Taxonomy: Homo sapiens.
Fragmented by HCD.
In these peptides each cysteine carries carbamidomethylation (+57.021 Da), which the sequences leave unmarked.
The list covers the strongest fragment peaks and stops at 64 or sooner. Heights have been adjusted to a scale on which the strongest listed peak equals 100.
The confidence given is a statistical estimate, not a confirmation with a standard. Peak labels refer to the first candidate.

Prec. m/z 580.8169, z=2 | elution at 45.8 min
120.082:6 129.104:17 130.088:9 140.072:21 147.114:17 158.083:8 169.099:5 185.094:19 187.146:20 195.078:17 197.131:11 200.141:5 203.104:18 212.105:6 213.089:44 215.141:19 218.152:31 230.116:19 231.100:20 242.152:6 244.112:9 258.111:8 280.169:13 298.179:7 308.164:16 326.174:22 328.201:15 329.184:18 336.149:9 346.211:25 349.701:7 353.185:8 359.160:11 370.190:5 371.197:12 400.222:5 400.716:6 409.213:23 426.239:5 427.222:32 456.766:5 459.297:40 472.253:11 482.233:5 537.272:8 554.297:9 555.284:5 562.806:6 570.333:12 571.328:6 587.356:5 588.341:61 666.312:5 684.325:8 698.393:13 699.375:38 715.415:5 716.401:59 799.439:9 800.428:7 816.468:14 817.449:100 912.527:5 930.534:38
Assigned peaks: 147.114 y1; 218.152 y2; 346.211 y3; 459.297 y4; 588.341 y5; 716.401 y6; 817.449 y7; 930.534 y8; 231.100 b2; 129.104 y1-H2O; 130.088 y1-NH3; 200.141 y2-H2O; 328.201 y3-H2O; 329.184 y3-NH3; 699.375 y6-NH3; 799.439 y7-H2O; 800.428 y7-NH3; 400.222 y7-H2O^2; 400.716 y7-NH3^2; 912.527 y8-H2O; 456.766 y8-H2O^2; 213.089 b2-H2O; 326.174 b3-H2O; 427.222 b4-H2O; 555.284 b5-H2O; 684.325 b6-H2O; 203.104 a2; 187.146 int TL-CO; 197.131 int TL-H2O; 212.105 int TQ-H2O; 215.141 int TL; 230.116 int TQ; 242.152 int LQ; 258.111 int QQ(deam); 359.160 int TQQ(deam); 371.197 int QQ(deam)L
Best hit: ETLTQQ(deam)LQAK, probability 0.90; ETLTQ(deam)QLQAK, probability 0.10
Chemical formula: C49H85N13O19
Mass error: +9.3 ppm
Intensity explained: 74%
Cleavages seen: 8 of 9
Precursor neutral mass: 1159.619 Da